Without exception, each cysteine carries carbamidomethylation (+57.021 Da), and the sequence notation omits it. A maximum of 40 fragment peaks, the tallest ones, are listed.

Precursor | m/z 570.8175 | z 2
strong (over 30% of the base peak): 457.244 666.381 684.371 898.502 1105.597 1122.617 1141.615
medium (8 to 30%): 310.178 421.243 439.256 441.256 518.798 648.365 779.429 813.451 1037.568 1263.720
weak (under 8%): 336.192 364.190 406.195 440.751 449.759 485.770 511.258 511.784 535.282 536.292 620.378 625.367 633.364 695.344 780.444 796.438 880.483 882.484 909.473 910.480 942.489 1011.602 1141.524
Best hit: EIK[hydroxyisobutyryl]NIFYK - 0.90
Modified residues: hydroxyisobutyrylation on K3
Elemental formula: C55H85N11O15
Mass error: -1.9 ppm
Share of listed intensity explained: 49%
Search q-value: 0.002
Species: Mus musculus
Precursor neutral mass: 1139.620 Da
Annotated peaks:
y2	310.178
y3	457.244
y5	684.371
y6	898.502
y6++	449.759
y7	1011.602
b3-H2O	439.256
b5-H2O	666.381
b6-H2O	813.451

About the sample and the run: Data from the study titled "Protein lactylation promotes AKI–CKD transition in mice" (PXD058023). Sample source (organism): Mus musculus. Experimental condition: material: kidney. Proteolysis: trypsin. Tandem mass spectra were obtained on timsTOF Pro. Multiply charged fragments may be listed at their singly charged m/z, since the data were charge-deconvoluted.